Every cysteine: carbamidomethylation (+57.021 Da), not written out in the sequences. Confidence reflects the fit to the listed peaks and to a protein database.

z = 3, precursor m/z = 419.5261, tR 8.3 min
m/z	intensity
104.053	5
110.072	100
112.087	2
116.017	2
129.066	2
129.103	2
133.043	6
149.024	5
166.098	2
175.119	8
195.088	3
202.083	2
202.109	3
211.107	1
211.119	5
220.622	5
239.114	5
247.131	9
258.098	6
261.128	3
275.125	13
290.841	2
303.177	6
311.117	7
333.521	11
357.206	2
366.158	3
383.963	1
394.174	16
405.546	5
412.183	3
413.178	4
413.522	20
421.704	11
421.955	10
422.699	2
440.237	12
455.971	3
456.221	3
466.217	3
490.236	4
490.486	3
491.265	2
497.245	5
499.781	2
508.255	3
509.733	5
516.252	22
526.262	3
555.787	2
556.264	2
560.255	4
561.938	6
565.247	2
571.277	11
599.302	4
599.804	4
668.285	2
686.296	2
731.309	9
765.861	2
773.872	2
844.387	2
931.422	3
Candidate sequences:
* HTSSLCMHQR - almost certain, 99%
Modified residues: only the fixed ones; Formula: C49H81N19O16S2; Intensity explained: 55%; Bonds covered: 9 of 9; Organism: Homo sapiens
Fragment ions: M immonium = 104.053, H immonium = 110.072, R-NH3 immonium = 112.087, C(cam) immonium = 133.043, y1 = 175.119, a2 = 211.119, y3++ = 220.622, b2 = 239.114, y2 = 303.177, y5++ = 366.158, b4 = 413.178, parent-H2O+++ = 413.522, y6++ = 422.699, y3 = 440.237, y7++ = 466.217, b5-H2O = 508.255, y8++ = 509.733, b5 = 526.262, y9++ = 560.255, y4 = 571.277, b6-H2O = 668.285, b6 = 686.296, y5 = 731.309, y6 = 844.387, y7 = 931.422

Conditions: The sample was taken from Homo sapiens. The sample: strain: U2OS; material: cells; method: Q Exactive HF; fraction: F4. The proteins were cleaved with trypsin. The data were collected using HCD fragmentation.